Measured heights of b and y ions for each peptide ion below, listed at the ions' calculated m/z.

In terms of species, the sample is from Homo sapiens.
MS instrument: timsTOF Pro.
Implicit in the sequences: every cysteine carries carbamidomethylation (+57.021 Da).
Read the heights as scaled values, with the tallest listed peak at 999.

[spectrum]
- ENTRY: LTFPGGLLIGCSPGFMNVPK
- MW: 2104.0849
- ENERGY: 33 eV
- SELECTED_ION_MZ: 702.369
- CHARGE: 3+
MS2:
[244.166, 245] [y_2];[343.234, 288] [y_3];[445.234, 999] [y_8++];[488.750, 153] [y_9++];[588.317, 77] [y_5];[686.387, 67] [b_7];[735.386, 331] [y_6];[792.407, 162] [y_7]
[799.471, 380] [b_8];[872.450, 374] [y_17++];[889.460, 193] [y_8];[912.555, 230] [b_9];[969.577, 273] [b_10]

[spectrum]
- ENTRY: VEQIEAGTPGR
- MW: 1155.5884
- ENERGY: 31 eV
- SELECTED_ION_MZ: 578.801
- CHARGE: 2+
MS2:
[229.118, 158] [b_2];[329.193, 382] [y_3];[357.177, 140] [b_3];[430.241, 156] [y_4];[470.261, 367] [b_4];[487.262, 492] [y_5];[558.299, 735] [y_6];[599.304, 186] [b_5]
[670.341, 154] [b_6];[687.342, 999] [y_7];[800.426, 220] [y_8];[828.410, 97] [b_8];[928.485, 365] [y_9];[1057.527, 66] [y_10]

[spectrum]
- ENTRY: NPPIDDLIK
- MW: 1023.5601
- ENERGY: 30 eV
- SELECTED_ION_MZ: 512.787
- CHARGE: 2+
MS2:
[260.197, 668] [y_2];[373.281, 668] [y_3];[488.308, 661] [y_4];[603.335, 122] [y_5];[716.419, 587] [y_6];[813.472, 999] [y_7];[910.524, 182] [y_8]

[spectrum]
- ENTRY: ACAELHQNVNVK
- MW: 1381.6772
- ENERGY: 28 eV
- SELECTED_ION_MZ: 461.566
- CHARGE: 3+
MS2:
[360.224, 656] [y_3];[419.730, 999] [y_7++];[573.336, 635] [y_5];[576.312, 80] [y_10++];[701.394, 759] [y_6];[838.453, 387] [y_7];[924.399, 613] [b_8];[951.537, 729] [y_8]